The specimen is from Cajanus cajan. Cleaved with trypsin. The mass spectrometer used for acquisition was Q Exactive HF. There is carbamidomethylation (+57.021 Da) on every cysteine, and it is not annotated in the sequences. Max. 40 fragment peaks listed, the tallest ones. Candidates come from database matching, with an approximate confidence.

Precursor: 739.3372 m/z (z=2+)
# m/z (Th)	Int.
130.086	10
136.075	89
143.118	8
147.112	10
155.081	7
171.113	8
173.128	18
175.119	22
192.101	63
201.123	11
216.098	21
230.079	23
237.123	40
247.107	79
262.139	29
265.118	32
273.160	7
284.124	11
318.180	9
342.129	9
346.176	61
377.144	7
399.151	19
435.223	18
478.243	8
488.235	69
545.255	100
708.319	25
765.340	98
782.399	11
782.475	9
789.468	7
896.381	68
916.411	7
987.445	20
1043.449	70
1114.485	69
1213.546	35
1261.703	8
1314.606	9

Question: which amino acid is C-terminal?
The residue is lysine (K).

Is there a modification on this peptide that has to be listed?
Nope.

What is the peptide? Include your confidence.
YTVAFMGYGPEDK (0.99)

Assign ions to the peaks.
y1 147.112
y2 262.139
y4 488.235
y5 545.255
y6 708.319
y7 765.340
y8 896.381
y9 1043.449
y10 1114.485
y11 1213.546
y12 1314.606
b2 265.118
b4 435.223
y1-NH3 130.086
b2-H2O 247.107
b3-H2O 346.176
a2 237.123
internal VA-CO 143.118
internal GP 155.081
internal VA 171.113
internal TV-CO 173.128
internal TV 201.123
internal GPE 284.124
internal VAF 318.180
internal PED 342.129
internal GPED 399.151
Imm-Y 136.075

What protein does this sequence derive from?
lactoylglutathione lyase (KK1_011382, A0A151TDQ1), residues 210 to 222.

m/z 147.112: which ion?
m/z 147.112 is assigned as y1, that is, the last residue (K), charge 1+.

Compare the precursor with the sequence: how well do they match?
Compared with the calculated m/z (739.3370), the error amounts to +0.2 ppm.